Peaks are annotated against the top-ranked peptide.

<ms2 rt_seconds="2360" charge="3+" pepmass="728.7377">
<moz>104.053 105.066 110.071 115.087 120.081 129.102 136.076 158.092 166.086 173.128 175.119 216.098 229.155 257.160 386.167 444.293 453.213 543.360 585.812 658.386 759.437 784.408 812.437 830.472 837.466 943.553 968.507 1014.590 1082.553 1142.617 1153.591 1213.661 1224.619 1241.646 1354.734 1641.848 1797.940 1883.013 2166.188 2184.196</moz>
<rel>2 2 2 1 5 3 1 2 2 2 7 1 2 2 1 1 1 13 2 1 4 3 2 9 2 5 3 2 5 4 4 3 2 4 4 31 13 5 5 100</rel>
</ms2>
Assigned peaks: Imm-M at 104.053 | y1-NH3 at 158.092 | y1 at 175.119 | y2-NH3 at 257.160 | y4 at 444.293 | y5 at 543.360 | b12^2 at 585.812 | y6 at 658.386 | y7 at 759.437 | y8 at 830.472 | b9-NH3 at 837.466 | y9 at 943.553 | b10-NH3 at 968.507 | y10 at 1014.590 | b11-NH3 at 1082.553 | b12-NH3 at 1153.591 | a13 at 1213.661 | b13-NH3 at 1224.619 | b13 at 1241.646 | b14 at 1354.734 | b17 at 1641.848 | b19 at 1797.940 | precursor at 2184.196
Best candidate: SGGIRRVAGMNAALATDVGIVR
Probability correct: 90%
Precursor mass error: -2.0 ppm
Explained intensity: 84%
Backbone bonds with an ion: 9 of 21
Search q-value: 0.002
From protein: Putative 2C-like protein phosphatase (PA4673.14, C6JW52)
Position in protein: 24-45
Neutral mass: 2183.191 Da
Termini: one end was not made by the enzyme

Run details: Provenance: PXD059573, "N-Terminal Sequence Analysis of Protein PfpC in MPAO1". The sample was taken from Pseudomonas aeruginosa PAO1. Conditions of this sample: strain: MPAO1; extract: in-gel protease digest. Protease used: chymotrypsin. The instrument in this experiment was Q Exactive HF.